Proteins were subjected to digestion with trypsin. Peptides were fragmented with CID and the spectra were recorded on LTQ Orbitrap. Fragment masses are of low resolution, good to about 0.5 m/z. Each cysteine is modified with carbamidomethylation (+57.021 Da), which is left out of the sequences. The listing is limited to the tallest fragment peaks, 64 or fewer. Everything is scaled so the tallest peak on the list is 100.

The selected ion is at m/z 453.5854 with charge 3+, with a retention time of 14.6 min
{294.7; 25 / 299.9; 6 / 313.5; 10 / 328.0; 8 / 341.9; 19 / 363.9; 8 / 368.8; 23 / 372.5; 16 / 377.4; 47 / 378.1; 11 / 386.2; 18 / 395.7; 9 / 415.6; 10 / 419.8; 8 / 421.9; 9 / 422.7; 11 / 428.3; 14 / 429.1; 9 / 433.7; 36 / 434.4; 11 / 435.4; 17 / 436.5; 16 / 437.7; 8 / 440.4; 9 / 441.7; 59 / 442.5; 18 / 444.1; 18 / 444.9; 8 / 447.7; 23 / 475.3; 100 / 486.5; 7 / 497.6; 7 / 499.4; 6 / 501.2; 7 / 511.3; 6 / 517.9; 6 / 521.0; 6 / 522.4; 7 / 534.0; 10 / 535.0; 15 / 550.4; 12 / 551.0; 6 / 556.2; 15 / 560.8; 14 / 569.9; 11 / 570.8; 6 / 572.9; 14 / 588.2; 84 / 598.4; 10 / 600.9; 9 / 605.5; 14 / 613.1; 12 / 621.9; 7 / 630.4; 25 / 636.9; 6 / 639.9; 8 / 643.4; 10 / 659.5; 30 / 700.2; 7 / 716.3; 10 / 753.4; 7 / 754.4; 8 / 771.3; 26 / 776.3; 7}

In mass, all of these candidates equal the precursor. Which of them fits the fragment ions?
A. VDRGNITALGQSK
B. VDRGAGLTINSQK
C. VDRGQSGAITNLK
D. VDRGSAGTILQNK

Answer: C
Matched b and y ions stand at 5 for A, 7 for B, 15 for C and 8 for D.

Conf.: 0.99
Assigned peaks: 475.3 -> y4, 588.2 -> y5 +I, 659.5 -> y6 +A, 716.3 -> y7 +G, 572.9 -> y11 2+, 630.4 -> y12 2+ +D, 428.3 -> b4, 556.2 -> b5 +Q, 643.4 -> b6 +S, 700.2 -> b7 +G, 771.3 -> b8 +A, 386.2 -> b8 2+, 550.4 -> b11 2+ +ITN, 753.4 -> b8-H2O, 377.4 -> b8-H2O 2+, 433.7 -> b9-H2O 2+, 447.7 -> precursor-H2O 3+